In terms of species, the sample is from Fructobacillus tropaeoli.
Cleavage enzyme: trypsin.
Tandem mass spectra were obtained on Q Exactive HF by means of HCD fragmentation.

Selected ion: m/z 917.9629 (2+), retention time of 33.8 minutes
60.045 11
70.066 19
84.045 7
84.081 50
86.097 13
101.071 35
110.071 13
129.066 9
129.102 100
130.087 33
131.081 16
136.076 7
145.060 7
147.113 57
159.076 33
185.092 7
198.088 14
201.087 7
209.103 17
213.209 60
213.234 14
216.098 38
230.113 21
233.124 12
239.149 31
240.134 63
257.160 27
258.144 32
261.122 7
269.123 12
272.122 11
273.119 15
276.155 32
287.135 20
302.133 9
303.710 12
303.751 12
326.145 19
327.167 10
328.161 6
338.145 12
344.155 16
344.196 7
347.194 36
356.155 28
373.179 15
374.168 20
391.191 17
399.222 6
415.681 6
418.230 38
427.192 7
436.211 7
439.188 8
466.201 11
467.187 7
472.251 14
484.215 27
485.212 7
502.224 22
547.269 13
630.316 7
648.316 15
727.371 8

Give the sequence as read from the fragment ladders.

The precursor appears at m/z 917.9629 with charge 2+; its neutral mass is 1833.911 Da.

y series (read from the C-terminus; start 19.018, water plus a proton):
y1 147.113: +128.095 = K
y2 276.155: +129.042 = E
y3 347.194: +71.039 = A
y4 418.230: +71.036 = A
y5 547.269: +129.039 = E
y6 648.316: +101.047 = T
Last y -> MH+ (whole peptide): 1186.60 = a gap that this step does not resolve

From a start of one proton (1.007), the b ions read from the N-terminal end:
b2 159.076: +158.069 = a gap that may be A + S, or G + T (this step gives no order)
b3 230.113: +71.037 = A
b4 287.135: +57.022 = G
b5 374.168: +87.033 = S
b6 502.224: +128.056 = Q
b7 630.316: +128.092 = K
b8 727.371: +97.055 = P

Across the two ladders, b 727.371 to the complement of y 648.316: 460.24 = a gap that this step does not resolve

Combined: [158.069 Da]AGSQKP[460.24 Da]TEAAEK. These steps give only the mass of each gap.

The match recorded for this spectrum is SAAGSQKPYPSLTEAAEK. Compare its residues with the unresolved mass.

158.069 = SA (calculated 158.069)
460.24 = YPSL (calculated 460.232)
Total: 1833.911 Da calculated, 1833.911 Da from the precursor.

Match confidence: firm
Fragment annotation:
- 147.113: y1
- 276.155: y2
- 347.194: y3
- 418.230: y4
- 547.269: y5
- 648.316: y6
- 159.076: b2
- 230.113: b3
- 287.135: b4
- 374.168: b5
- 502.224: b6
- 630.316: b7
- 727.371: b8
- 129.102: y1-H2O
- 130.087: y1-NH3
- 258.144: y2-H2O
- 269.123: b4-H2O
- 356.155: b5-H2O
- 484.215: b6-H2O
- 60.045: a1
- 131.081: a2
- 129.066: internal-AG
- 145.060: internal-GS
- 185.092: internal-PS
- 198.088: internal-SQ-H2O
- 201.087: internal-EA
- 216.098: internal-SQ
- 257.160: internal-QK
- 261.122: internal-PY
- 272.122: internal-EAA
- 273.119: internal-GSQ
- 302.133: internal-TEA
- 344.155: internal-AGSQ
- 399.222: internal-PSLT
- 70.066: immonium P
- 84.045: immonium E-H2O
- 84.081: immonium K-NH3
- 86.097: immonium L/I
- 101.071: immonium Q
- 136.076: immonium Y